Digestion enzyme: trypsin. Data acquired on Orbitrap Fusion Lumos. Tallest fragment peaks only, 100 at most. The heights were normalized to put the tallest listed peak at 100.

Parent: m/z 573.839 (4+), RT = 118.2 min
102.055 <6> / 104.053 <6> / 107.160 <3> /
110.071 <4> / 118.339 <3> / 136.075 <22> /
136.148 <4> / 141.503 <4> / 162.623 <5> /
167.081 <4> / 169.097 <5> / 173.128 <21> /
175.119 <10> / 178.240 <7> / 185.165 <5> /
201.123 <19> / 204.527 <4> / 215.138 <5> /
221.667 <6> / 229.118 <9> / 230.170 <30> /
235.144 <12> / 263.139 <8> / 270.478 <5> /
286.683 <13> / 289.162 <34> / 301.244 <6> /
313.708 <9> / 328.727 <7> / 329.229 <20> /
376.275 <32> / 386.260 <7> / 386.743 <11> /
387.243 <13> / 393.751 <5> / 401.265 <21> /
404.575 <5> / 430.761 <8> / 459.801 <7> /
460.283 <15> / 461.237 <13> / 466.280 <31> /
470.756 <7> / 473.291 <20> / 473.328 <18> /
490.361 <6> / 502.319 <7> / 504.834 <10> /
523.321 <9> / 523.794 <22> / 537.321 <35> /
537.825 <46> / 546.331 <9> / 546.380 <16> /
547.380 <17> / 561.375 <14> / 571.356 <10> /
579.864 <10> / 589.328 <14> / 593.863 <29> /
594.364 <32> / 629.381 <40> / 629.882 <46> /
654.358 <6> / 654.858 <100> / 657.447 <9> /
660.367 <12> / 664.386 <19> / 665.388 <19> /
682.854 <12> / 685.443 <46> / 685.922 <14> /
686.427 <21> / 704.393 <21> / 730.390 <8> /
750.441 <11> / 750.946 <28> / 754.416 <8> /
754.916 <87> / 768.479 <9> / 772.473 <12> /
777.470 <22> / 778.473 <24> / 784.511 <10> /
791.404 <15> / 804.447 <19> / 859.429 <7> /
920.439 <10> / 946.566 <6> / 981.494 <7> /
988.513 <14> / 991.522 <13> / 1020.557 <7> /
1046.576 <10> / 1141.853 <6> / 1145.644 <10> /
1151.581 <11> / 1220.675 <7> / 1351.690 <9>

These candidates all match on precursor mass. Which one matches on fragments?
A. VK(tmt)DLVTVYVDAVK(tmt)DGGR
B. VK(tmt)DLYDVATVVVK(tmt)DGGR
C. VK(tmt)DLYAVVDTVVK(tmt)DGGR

The answer is A.

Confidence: confident, 99%
Marked peaks:
136.075	imm(Y)
175.119	y1
230.170	intact tag
286.683	b3++
289.162	y3
430.761	y6++
466.280	y7++
523.794	y8++
629.381	internal VK(tmt)DG
654.858	y10++
657.447	a4
685.443	b4
704.393	y11++
754.916	y12++
784.511	b5
804.447	y13++
1046.576	y8
1145.644	y9